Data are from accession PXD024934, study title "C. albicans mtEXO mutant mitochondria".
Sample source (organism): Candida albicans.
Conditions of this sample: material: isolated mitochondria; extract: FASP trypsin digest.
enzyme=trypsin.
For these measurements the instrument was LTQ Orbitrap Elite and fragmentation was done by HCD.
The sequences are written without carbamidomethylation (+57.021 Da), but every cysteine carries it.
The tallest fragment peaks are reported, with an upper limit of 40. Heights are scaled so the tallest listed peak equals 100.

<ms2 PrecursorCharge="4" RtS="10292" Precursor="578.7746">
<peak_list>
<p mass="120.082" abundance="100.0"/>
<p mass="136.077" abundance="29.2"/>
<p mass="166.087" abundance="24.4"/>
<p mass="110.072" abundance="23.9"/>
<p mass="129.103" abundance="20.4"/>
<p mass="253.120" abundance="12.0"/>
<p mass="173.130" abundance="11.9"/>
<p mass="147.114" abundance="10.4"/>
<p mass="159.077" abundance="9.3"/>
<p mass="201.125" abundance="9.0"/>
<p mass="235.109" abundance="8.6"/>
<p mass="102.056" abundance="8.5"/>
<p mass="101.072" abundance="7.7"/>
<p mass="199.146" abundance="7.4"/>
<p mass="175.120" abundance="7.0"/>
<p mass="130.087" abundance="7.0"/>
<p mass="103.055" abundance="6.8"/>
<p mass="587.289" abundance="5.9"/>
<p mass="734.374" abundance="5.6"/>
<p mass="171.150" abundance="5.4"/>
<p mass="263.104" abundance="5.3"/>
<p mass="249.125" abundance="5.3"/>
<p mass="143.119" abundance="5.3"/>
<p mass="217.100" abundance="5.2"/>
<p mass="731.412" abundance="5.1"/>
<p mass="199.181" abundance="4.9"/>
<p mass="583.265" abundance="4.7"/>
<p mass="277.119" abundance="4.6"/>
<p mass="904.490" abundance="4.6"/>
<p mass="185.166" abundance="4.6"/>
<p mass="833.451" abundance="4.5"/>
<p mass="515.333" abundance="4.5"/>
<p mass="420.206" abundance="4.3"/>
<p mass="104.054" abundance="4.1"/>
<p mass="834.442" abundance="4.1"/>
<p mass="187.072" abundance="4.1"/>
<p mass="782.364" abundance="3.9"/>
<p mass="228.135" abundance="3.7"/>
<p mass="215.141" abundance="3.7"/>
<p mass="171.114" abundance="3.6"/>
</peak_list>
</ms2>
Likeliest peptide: FDATIAAHDEEIFQHYGYGK
Confidence in the match: tentative, 60%
Runners-up: -
Precursor neutral mass: 2311.069 Da
Fragment matches:
  120.082 immonium F
  136.077 immonium Y
  110.072 immonium H
  129.103 y1-H2O
  147.114 y1
  159.077 int(DA-CO)
  235.109 a2
  102.056 immonium E
  101.072 immonium Q
  130.087 y1-NH3
  587.289 y5
  263.104 b2
  187.072 int(DA)
  215.141 int(TI)